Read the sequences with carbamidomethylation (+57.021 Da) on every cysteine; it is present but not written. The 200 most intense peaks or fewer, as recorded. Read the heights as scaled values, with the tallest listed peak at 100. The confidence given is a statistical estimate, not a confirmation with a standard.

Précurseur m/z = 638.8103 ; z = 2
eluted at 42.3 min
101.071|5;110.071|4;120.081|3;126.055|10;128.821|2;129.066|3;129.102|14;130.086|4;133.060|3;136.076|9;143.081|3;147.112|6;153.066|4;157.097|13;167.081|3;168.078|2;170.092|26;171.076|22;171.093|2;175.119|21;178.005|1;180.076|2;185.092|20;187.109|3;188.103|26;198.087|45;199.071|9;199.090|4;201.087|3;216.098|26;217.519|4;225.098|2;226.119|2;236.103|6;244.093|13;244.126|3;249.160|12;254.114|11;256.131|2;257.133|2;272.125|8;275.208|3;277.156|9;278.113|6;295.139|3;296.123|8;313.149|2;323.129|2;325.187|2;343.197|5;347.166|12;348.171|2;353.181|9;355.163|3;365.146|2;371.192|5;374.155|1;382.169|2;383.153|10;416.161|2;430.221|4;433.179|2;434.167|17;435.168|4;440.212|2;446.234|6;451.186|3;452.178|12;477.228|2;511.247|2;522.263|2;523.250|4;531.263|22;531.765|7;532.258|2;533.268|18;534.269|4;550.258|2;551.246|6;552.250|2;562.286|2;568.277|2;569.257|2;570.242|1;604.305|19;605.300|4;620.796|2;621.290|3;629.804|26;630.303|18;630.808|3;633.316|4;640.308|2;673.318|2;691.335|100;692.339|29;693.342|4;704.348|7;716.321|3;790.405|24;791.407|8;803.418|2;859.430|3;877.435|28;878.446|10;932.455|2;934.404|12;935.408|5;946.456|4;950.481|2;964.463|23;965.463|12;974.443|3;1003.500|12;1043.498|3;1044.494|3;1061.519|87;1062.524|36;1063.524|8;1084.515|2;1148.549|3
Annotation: 101.071 is a1 | 129.102 is internal VG-CO | 157.097 is internal VG | 167.081 is internal SP-H2O | 175.119 is y1 | 185.092 is internal SP | 187.109 is internal SV | 188.103 is a2 | 198.087 is b2-H2O | 199.071 is b2-NH3 | 199.090 is b2-H2O isotope | 216.098 is b2 | 254.114 is internal SPS-H2O | 272.125 is internal SPS | 295.139 is b3-H2O | 296.123 is b3-NH3 | 313.149 is b3 | 347.166 is y3 | 348.171 is y3 isotope | 371.192 is internal PSSV | 382.169 is b4-H2O | 383.153 is b4-NH3 | 430.221 is y9-H2O++ | 446.234 is y4 | 522.263 is y11-H2O++ | 531.263 is y11++ | 531.765 is y11++ isotope | 533.268 is y5 | 534.269 is y5 isotope | 568.277 is b6-H2O | 569.257 is b6-NH3 | 604.305 is y6 | 629.804 is precursor-H2O++ | 630.303 is precursor-H2O++ isotope | 630.808 is precursor-H2O++ 2nd isotope | 673.318 is b7 | 691.335 is y7 | 692.339 is y7 isotope | 693.342 is y7 2nd isotope | 790.405 is y8 | 791.407 is y8 isotope | 859.430 is y9-H2O | 877.435 is y9 | 878.446 is y9 isotope | 946.456 is y10-H2O | 964.463 is y10 | 965.463 is y10 isotope | 1043.498 is y11-H2O | 1044.494 is y11-NH3 | 1061.519 is y11 | 1062.524 is y11 isotope | 1063.524 is y11 2nd isotope | 1148.549 is y12
Assignment: QSPSSVSASVGDR
Assignment confidence: 0.99
Modified residues: none
Mass error: +0.4 ppm
Intensity explained: 70%
Cleavages seen: 11 of 12
Precursor neutral mass: 1275.606 Da
Peptide ends: one end was not made by the enzyme

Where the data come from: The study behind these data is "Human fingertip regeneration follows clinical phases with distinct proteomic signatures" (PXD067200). Derived from Homo sapiens. Sample conditions: material: wound fluid; clinical group: fingertip amputation wound; treatment: silicone finger cap. Enzymatic digestion was performed using trypsin. The peptides were measured on Q Exactive HF.